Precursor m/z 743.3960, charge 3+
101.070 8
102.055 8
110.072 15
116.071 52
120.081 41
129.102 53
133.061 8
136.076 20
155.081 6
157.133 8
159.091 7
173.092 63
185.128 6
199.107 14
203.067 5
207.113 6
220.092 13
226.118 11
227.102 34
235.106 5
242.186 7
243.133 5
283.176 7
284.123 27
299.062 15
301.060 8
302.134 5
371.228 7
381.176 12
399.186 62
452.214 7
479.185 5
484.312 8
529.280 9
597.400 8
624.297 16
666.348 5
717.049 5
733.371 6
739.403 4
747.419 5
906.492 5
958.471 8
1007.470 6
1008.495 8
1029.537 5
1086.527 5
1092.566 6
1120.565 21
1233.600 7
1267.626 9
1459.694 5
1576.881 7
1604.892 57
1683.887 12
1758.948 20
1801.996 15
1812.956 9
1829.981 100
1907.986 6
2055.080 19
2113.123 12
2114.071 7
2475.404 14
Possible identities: {"LKELIFQETARFQPGAPEGP": "99%"}
Modifications: none
Formula: C102H158N26O30
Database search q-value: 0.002
Observed mass: 2227.166 Da
Residues whose order the peaks leave open: L1-K2, F6-Q13, P14-G15
Assignments:
101.070 8 imm. Q
102.055 8 imm. E
110.072 15 ?
116.071 52 y1
120.081 41 imm. F
129.102 53 ?
133.061 8 ?
136.076 20 ?
155.081 6 y2-H2O
157.133 8 ?
159.091 7 ?
173.092 63 y2
185.128 6 ?
199.107 14 internal-PE-CO
203.067 5 ?
207.113 6 ?
220.092 13 ?
226.118 11 internal-QP
227.102 34 internal-PE
235.106 5 ?
242.186 7 b2
243.133 5 internal-EL
283.176 7 ?
284.123 27 y3-H2O
299.062 15 ?
301.060 8 ?
302.134 5 y3
371.228 7 b3
381.176 12 y4-H2O
399.186 62 y4
452.214 7 y5-H2O
479.185 5 ?
484.312 8 b4
529.280 9 ?
597.400 8 b5
624.297 16 y7
666.348 5 ?
717.049 5 ?
733.371 6 ?
739.403 4 ?
747.419 5 ?
906.492 5 b16-H2O 2+
958.471 8 ?
1007.470 6 ?
1008.495 8 ?
1029.537 5 ?
1086.527 5 ?
1092.566 6 ?
1120.565 21 ?
1233.600 7 ?
1267.626 9 ?
1459.694 5 ?
1576.881 7 ?
1604.892 57 ?
1683.887 12 ?
1758.948 20 b15
1801.996 15 a16
1812.956 9 b16-NH3
1829.981 100 b16
1907.986 6 ?
2055.080 19 ?
2113.123 12 b19
2114.071 7 ?
2475.404 14 ?

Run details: In terms of species, the sample is from Mus musculus. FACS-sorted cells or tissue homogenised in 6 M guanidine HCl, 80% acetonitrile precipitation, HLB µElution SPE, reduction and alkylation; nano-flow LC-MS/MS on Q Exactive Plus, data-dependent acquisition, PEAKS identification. Protease digestion: not performed.